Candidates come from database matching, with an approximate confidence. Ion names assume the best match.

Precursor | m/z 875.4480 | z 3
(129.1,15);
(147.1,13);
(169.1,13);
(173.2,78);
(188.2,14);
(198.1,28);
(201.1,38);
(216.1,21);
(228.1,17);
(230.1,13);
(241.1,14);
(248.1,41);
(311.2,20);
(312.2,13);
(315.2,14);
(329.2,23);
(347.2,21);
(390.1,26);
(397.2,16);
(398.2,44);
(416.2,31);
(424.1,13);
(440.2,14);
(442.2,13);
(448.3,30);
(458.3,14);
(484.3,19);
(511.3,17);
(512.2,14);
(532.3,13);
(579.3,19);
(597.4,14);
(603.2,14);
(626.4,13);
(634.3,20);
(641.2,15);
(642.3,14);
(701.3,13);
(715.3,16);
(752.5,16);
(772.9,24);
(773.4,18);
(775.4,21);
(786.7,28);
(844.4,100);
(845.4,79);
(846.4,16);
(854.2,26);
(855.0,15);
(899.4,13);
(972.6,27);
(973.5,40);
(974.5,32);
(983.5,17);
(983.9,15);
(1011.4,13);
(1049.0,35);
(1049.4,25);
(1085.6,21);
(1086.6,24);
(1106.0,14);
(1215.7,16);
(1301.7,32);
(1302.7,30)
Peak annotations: 147.1 is y1 +K, 248.1 is y2 +T, 347.2 is y3 +V, 448.3 is y4 +T, 634.3 is y5 +W, 844.4 is y7 +PL, 972.6 is y8 +K, 1085.6 is y9 +I, 1301.7 is y11 +SE, 715.3 is y12^2+ +Q, 772.9 is y13^2+ +N, 854.2 is y14^2+ +Y, 983.5 is y16^2+ +EE, 1049.0 is y17^2+ +M, 201.1 is b2 +SL, 315.2 is b3 +N, 416.2 is b4 +T, 129.1 is y1-18, 230.1 is y2-18, 329.2 is y3-18, 398.2 is b4-18, 511.3 is b5-18, 173.2 is a2, 1302.7 is y11 isotope
Possible sequences:
#1 SLNTLMEEYNQSEIKPLWTVTK 0.99
Calculated mass: 2623.3204 Da | Explained intensity: 49% | Backbone bonds with an ion: 17 of 21 | Taxon: Trichodesmium erythraeum | Order not fixed by the main ion series: S1-L2, S12-E13, P16-L17

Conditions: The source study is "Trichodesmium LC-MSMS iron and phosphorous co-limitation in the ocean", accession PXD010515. Species sampled: Trichodesmium erythraeum IMS101. Recorded for this sample: strain: IMS101. The proteins were cleaved with trypsin. Data were collected on Orbitrap Fusion. Fragments were measured at unit resolution, so match them within 0.5 m/z.